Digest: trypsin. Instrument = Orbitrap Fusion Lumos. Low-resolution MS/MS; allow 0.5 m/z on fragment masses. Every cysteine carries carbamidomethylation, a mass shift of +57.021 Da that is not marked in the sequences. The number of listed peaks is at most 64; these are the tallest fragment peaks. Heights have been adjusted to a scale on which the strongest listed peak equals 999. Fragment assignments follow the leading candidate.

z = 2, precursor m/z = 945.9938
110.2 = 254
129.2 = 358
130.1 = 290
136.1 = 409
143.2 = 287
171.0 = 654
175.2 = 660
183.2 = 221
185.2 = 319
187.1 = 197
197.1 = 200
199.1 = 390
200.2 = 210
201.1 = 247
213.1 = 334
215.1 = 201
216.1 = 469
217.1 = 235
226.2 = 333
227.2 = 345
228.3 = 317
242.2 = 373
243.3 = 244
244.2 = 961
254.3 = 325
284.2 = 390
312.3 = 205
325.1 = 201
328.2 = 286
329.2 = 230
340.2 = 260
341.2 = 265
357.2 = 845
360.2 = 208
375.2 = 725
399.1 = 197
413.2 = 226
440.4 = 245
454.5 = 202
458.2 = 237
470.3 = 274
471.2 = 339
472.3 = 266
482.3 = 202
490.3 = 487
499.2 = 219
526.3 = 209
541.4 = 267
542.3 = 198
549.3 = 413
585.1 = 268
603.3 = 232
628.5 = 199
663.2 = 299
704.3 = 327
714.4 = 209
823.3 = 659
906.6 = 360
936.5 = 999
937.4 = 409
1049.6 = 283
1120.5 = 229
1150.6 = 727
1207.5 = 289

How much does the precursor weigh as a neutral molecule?
Subtract 1.00728 from the m/z and multiply the result by 2: 1889.973 Da.

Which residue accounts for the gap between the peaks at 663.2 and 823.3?
The distance between the peaks is 160.1, which fits the residue mass of cysteine (C) with carbamidomethylation, 160.0.

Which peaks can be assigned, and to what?
175.2 [y1 +R], 549.3 [y4 +PNY], 663.2 [y5 +N], 823.3 [y6 +C], 936.5 [y7 +L], 1049.6 [y8 +L], 1150.6 [y9 +T], 171.0 [b2 +AV], 284.2 [b3 +L], 499.2 [b5 +QS], 628.5 [b6 +E], 482.3 [b5-17], 143.2 [a2], 136.1 [Y immonium]

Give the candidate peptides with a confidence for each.
AVLQSEITLLCNPNYR - high

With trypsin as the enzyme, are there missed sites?
Count: 0.

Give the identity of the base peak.
The identity of the m/z 936.5 peak is y7: the last 7 residues (LCNPNYR), charge 1+.